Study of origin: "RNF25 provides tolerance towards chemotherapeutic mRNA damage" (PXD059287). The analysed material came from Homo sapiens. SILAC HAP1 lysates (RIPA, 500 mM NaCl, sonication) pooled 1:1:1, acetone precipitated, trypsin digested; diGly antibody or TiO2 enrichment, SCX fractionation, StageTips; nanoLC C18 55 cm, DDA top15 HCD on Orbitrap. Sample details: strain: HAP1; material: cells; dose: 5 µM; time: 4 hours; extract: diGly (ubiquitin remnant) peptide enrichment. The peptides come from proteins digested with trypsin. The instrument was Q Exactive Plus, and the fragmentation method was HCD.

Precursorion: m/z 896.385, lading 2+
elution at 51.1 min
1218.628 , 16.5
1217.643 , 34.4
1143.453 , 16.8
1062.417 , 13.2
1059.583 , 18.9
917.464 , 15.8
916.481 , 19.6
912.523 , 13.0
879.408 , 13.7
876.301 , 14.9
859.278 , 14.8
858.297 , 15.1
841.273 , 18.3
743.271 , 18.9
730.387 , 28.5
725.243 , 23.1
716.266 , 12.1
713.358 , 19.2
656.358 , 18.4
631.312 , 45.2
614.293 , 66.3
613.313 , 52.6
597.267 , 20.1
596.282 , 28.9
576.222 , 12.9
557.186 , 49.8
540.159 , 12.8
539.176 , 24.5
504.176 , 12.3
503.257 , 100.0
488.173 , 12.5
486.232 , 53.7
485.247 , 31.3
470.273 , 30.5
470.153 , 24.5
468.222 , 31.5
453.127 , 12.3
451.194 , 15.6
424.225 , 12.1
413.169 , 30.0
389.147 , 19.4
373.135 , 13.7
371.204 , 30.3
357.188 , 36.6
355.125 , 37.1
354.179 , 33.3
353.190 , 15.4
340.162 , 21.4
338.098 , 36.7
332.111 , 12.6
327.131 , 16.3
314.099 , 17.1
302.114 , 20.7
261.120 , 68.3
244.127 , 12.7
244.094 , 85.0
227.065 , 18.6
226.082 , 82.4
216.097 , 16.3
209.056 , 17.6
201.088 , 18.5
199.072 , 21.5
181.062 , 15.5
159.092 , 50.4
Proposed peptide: ENEDSWDWVQK[GG]NQ [0.99]
Mods: a diglycine remnant of ubiquitin on K11; Molecular formula: C76H106N22O29; Explained intensity: 60%; Bonds covered: 7 of 12; Taxon: Homo sapiens; Order taken from the database: E1-N2, D4-D7, N12-Q13
Labelled peaks: 159.092 [imm. W] | 216.097 [a(2)] | 226.082 [b(2)-H2O] | 227.065 [b(2)-NH3] | 244.094 [b(2)] | 261.120 [y(2)] | 302.114 [internal WD] | 314.099 [internal EDS-H2O] | 332.111 [internal EDS] | 355.125 [b(3)-H2O] | 357.188 [internal K[GG]N] | 371.204 [internal QK[GG]] | 373.135 [b(3)] | 389.147 [internal DSW] | 470.153 [b(4)-H2O] | 470.273 [internal VQK[GG]] | 485.247 [y(3)-H2O] | 486.232 [y(3)-NH3] | 503.257 [y(3)] | 504.176 [internal DSWD] | 557.186 [b(5)-H2O] | 614.293 [y(4)-NH3] | 631.312 [y(4)] | 713.358 [y(5)-NH3] | 730.387 [y(5)] | 743.271 [b(6)-H2O] | 858.297 [b(7)-H2O] | 859.278 [b(7)-NH3] | 876.301 [b(7)] | 1143.453 [b(9)-H2O]